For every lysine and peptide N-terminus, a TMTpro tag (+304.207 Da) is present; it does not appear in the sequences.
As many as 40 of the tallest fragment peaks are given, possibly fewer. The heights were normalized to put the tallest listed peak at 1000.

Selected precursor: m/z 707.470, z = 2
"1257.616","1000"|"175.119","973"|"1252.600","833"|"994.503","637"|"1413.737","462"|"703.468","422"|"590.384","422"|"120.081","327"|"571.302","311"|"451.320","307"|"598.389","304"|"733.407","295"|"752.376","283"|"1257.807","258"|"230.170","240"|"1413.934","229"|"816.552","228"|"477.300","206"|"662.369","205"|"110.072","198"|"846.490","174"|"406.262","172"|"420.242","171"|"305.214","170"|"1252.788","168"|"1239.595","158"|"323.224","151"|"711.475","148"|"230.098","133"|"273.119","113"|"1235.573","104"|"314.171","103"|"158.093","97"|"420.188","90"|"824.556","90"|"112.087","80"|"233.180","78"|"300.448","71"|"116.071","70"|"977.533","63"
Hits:
  TALLIFK (prob. 0.99)
Modifications: only the fixed ones
Theoretical neutral mass: 1412.9252 Da
Bond coverage: 6 of 6
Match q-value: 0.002
From protein: Two pore channel protein 1 (TPCN1, Q9ULQ1)
Species: Homo sapiens
Observed mass: 1412.925 Da
Fragment assignments: 120.081 = imm. F | 305.214 = intact tag | 406.262 = b1 | 451.320 = y1 | 477.300 = b2 | 590.384 = b3 | 598.389 = y2 | 703.468 = b4 | 711.475 = y3 | 816.552 = b5 | 824.556 = y4 | 1413.934 = p

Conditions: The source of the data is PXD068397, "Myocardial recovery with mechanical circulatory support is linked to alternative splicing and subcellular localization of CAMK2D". Derived from Homo sapiens. The peptides result from digestion with trypsin. Instrument of acquisition: Q Exactive HF-X. Where isotope peaks gave a fragment's charge, it was converted to its singly charged m/z.